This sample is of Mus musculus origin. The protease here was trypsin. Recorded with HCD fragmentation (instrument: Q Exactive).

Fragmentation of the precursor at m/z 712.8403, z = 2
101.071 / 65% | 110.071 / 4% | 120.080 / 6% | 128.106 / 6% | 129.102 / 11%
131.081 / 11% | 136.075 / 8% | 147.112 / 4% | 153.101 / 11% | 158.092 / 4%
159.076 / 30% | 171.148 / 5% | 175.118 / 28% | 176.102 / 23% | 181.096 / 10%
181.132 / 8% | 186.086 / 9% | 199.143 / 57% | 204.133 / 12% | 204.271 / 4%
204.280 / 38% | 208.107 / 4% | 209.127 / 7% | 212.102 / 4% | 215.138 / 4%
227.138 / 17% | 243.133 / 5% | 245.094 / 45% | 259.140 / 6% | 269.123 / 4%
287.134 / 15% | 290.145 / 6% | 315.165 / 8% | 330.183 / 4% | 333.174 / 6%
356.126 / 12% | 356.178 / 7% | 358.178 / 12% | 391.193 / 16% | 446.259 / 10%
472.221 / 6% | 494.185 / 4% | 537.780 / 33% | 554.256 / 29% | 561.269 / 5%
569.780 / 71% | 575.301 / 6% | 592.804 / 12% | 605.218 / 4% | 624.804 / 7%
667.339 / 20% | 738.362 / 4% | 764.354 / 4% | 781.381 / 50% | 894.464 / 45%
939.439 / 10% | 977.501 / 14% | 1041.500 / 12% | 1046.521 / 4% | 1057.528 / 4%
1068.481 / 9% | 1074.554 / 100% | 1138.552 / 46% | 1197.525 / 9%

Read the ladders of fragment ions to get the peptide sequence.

The precursor m/z of 712.8403 at charge 2+ translates to a neutral mass of 1423.666 Da.

For the y series, read from the C-terminus and start from water plus a proton (19.018):
y1 175.118: +156.100 = R
y2 290.145: +115.027 = D
y3 391.193: +101.048 = T
y4 554.256: +163.063 = Y
y5 667.339: +113.083 = L/I
y6 781.381: +114.042 = N
y7 894.464: +113.083 = L/I
y8 1041.500: +147.036 = M(+15.99)
y9 1138.552: +97.052 = P
End of the y ladder to MH+: 286.12 = an open gap

Stepping through the b ions from the N-terminus, beginning from a proton (1.007):
b2 159.076: +158.069 = a gap that fits A + S, or G + T (order open)
b3 287.134: +128.058 = Q

So far the sequence reads (158.069 Da)QPM(+15.99)LNLYTDR, with masses in place of the unread parts. L is written for L/I.

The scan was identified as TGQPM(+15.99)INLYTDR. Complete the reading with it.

158.069 = TG (calculated 158.069)
Peptide mass: 1423.677 Da (calculated).

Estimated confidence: 99%
Ion assignments:
1074.554 → y(9)-CH4SO
569.780 → y(9)++
101.071 → imm. Q
781.381 → y(6)
1138.552 → y(9)
894.464 → y(7)
537.780 → y(9)-CH4SO++
159.076 → b(2)
554.256 → y(4)
175.118 → y(1)
667.339 → y(5)
391.193 → y(3)
287.134 → b(3)
977.501 → y(8)-CH4SO
358.178 → internal PM(+15.99)I
1041.500 → y(8)
131.081 → a(2)
136.075 → imm. Y
624.804 → y(10)-H2O++
259.140 → a(3)
472.221 → internal PM(+15.99)IN
290.145 → y(2)
561.269 → y(9)-NH3++
269.123 → b(3)-H2O
158.092 → y(1)-NH3
764.354 → y(6)-NH3